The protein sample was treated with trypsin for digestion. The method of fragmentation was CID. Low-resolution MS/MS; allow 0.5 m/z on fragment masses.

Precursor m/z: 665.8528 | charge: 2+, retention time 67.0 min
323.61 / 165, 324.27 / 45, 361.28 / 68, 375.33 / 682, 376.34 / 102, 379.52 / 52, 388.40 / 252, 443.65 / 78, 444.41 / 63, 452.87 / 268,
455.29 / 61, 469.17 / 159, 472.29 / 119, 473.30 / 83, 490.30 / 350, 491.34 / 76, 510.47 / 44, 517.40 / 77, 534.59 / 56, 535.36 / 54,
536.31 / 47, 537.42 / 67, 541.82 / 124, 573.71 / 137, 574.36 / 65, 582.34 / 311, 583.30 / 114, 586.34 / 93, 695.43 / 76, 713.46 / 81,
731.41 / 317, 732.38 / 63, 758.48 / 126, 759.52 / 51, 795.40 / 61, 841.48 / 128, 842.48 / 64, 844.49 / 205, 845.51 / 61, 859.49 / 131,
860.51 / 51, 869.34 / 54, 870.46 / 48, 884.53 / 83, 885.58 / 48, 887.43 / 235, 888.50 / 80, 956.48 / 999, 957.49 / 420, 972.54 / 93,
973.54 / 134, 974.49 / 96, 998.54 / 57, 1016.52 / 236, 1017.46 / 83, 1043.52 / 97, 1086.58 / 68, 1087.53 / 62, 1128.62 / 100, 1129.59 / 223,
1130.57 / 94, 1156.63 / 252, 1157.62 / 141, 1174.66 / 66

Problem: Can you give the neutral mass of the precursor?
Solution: From (m/z − 1.00728) × 2 we get 1329.691 Da.

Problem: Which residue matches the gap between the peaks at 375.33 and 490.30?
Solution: Gap 114.97: aspartate (D), residue mass 115.03.

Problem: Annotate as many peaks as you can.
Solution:
  375.33 y3
  490.30 y4
  388.40 y6++
  452.87 y7++
  517.40 y8++
  841.48 b7
  956.48 b8
  1043.52 b9
  1156.63 b10
  472.29 y4-H2O
  887.43 y7-NH3
  1016.52 y8-NH3
  1129.59 y9-NH3
  1128.62 y9-H2O or a10
  376.34 y3 M+1
  491.34 y4 M+1
  842.48 b7 M+1
  888.50 y7-NH3 M+1
  957.49 b8 M+1
  1017.46 y8-NH3 M+1
  1130.57 y9-NH3 M+1
  1157.62 b10 M+1

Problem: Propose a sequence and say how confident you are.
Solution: ALLEEERDSLR
How sure: 0.99

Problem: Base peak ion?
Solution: m/z 956.48 corresponds to b8, i.e. the first 8 residues (ALLEEERD), charge 1+.

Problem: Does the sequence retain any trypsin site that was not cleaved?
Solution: 1 found, after R7.

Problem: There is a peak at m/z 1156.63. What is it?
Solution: At m/z 1156.63 the ion is b10, which denotes the first 10 residues (ALLEEERDSL), charge 1+.